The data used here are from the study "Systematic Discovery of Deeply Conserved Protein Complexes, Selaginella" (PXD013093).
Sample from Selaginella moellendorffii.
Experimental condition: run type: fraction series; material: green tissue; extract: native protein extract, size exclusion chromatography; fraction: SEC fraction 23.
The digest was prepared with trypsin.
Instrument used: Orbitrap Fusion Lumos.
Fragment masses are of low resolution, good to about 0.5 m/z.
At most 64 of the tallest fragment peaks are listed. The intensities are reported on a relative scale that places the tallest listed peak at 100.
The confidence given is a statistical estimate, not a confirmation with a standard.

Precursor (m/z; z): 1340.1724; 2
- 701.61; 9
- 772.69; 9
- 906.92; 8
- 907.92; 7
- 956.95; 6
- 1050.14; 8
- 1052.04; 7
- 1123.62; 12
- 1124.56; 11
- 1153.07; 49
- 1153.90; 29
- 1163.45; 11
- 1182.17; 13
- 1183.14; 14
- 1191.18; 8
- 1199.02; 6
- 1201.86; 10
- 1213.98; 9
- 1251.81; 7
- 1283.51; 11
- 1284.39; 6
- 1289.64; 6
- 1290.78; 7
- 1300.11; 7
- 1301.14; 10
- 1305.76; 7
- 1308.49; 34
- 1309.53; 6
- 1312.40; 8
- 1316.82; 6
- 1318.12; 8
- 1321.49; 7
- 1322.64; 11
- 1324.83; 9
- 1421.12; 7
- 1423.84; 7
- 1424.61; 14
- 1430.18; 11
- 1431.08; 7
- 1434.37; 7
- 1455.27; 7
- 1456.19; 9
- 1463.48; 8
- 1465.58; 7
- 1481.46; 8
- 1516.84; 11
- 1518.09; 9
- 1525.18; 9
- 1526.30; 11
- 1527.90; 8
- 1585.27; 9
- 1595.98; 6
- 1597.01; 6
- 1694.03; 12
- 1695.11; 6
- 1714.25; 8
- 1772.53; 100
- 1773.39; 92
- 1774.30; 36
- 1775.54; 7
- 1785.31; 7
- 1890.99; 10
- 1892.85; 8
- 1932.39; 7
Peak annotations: 701.61 (y6); 772.69 (y7); 956.95 (y9); 1153.07 (y20 2+); 1201.86 (y21 2+); 1213.98 (y11); 1283.51 (y22 2+); 1324.83 (y12-H2O); 1456.19 (y13); 1585.27 (y14); 1714.25 (y15); 1890.99 (b17-NH3)
Candidates, best first:
- GGYPLM[Oxidation]IM[Oxidation]AEEIEQEALATLVVNR | 90%
Formula: C116H191N29O39S2 | Intensity explained: 18% | Neutral mass: 2678.330 Da | Residues the ladder does not order: L5-A9, I12-E13, Q14-E15, A16-L17, T19-R24